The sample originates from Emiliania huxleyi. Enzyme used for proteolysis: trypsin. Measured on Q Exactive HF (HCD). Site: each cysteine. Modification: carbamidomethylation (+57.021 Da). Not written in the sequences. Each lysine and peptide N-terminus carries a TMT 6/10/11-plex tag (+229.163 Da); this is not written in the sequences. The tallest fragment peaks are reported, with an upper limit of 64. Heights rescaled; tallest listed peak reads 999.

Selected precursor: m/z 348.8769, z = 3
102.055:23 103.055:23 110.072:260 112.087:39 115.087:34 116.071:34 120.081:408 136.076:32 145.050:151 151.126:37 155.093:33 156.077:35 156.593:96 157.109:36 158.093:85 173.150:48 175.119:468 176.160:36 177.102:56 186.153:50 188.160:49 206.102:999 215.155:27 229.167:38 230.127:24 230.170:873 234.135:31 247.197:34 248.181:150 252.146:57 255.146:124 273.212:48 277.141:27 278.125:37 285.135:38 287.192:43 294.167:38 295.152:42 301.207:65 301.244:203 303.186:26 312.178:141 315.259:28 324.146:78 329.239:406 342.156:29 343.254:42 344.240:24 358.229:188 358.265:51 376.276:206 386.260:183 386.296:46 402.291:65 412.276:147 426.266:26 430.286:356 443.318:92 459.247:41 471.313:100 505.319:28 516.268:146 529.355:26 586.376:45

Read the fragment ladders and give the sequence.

The precursor ion (m/z 348.8769, charge 3+) has a neutral mass of 1043.609 Da.

Starting from water plus a proton (19.018), the y series reads from the C-terminus:
y1 175.119: +156.101 = R
y2 312.178: +137.059 = H
y3 459.247: +147.069 = F
y4 516.268: +57.021 = G
Going from the last y ion to the whole peptide (MH+): 528.35 = a stretch of undetermined residues

The b ladder begins at 1.007 (a proton) and is read from the N-terminus:
b1 329.239: +328.232 = V with the terminal +229.16
b2 430.286: +101.047 = T
b3 529.355: +99.069 = V
b4 586.376: +57.021 = G
MH+ less water exceeds the last b ion by 440.23, corresponding to a stretch of undetermined residues

Matched peptide: VTVGFHR. Calculated mass: 1043.608 Da.

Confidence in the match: 99%
Interpreted peaks: 110.072 immonium H | 112.087 immonium R-NH3 | 120.081 immonium F | 156.593 y2^2 | 157.109 y1-H2O | 158.093 y1-NH3 | 175.119 y1 | 230.127 y3^2 | 230.170 tag ion | 294.167 y2-H2O | 295.152 y2-NH3 | 301.244 a1 | 312.178 y2 | 329.239 b1 | 342.156 int. GFH | 402.291 a2 | 412.276 b2-H2O | 430.286 b2 | 459.247 y3 | 516.268 y4 | 529.355 b3 | 586.376 b4